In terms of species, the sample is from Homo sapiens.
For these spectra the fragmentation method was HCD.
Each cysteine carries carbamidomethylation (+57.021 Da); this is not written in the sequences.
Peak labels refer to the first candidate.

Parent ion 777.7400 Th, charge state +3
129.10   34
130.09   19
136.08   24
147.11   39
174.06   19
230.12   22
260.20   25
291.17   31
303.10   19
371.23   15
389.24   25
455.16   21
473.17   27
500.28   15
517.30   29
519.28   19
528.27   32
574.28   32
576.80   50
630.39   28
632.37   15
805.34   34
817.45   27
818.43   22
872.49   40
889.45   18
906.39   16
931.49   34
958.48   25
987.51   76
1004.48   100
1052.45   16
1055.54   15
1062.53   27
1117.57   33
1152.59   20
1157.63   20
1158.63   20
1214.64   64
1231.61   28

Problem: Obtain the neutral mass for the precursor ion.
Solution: M = (m/z − 1.00728) × 3 = 2330.198 Da.

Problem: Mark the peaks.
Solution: [(129.10, "y(1)-H2O"), (130.09, "y(1)-NH3"), (136.08, "imm Y"), (147.11, "y(1)"), (260.20, "y(2)"), (371.23, "y(3)-H2O"), (389.24, "y(3)"), (500.28, "y(4)-NH3"), (517.30, "y(4)"), (630.39, "y(5)"), (872.49, "y(7)"), (889.45, "b(8)"), (987.51, "y(8)"), (1004.48, "b(9)"), (1117.57, "b(10)"), (1157.63, "y(10)"), (1158.63, "y(10) 13C"), (1214.64, "y(11)"), (1231.61, "b(12)")]

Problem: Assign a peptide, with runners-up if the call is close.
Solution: KAPQETYADIGGLDNQIQEIK 99%

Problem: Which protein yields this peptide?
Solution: 26S proteasome regulatory subunit 4 (PSMC1, P62191), residues 178 to 198.

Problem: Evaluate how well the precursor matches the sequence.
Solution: With a calculated m/z of 777.7324, the error comes to +9.8 ppm.

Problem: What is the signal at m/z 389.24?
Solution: It is y(3) at m/z 389.24: the last 3 residues (EIK), charge 1+.

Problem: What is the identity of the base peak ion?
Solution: What appears at m/z 1004.48 is b(9), namely the first 9 residues (KAPQETYAD), charge 1+.